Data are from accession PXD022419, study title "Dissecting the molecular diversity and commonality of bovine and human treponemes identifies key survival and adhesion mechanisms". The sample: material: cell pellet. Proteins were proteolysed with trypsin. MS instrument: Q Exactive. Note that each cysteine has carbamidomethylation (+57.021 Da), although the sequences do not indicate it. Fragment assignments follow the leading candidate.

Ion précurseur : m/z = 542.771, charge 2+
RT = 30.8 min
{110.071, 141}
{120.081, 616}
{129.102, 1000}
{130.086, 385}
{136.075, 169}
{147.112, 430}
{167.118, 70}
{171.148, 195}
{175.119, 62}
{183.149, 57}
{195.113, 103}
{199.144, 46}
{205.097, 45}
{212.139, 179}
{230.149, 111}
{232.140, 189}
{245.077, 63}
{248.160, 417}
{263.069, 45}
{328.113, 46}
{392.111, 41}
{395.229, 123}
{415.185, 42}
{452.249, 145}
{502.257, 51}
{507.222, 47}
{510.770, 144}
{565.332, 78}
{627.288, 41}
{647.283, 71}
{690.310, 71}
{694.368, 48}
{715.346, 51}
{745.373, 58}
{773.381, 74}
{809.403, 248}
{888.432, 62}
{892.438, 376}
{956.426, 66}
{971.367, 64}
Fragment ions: Imm-F (120.08); y1-H2O (129.10); y1-NH3 (130.09); y1 (147.11); internal GF (205.10); b2-CH4SO (212.14); y2-H2O (230.15); internal DE (245.08); y2 (248.16); internal M(ox)D (263.07); internal M(ox)DE (392.11); y3 (395.23); y4 (452.25); p-CH4SO++ (510.77); y5 (565.33); b6 (690.31); y6 (694.37); b7-CH4SO (773.38); y7 (809.40); y8-CH4SO (892.44)
Peptide matches: {"KM(ox)DELGFTK": 0.99}
Theoretical neutral mass: 1083.5270 Da
Matched intensity: 74%
Cleavages seen: 7 of 8
From protein: Peptidase M20 dimerisation domain-containing protein (HMPREF9195_00458, A0AA87TFN8)
Residues: 46-54
Observed mass: 1083.527 Da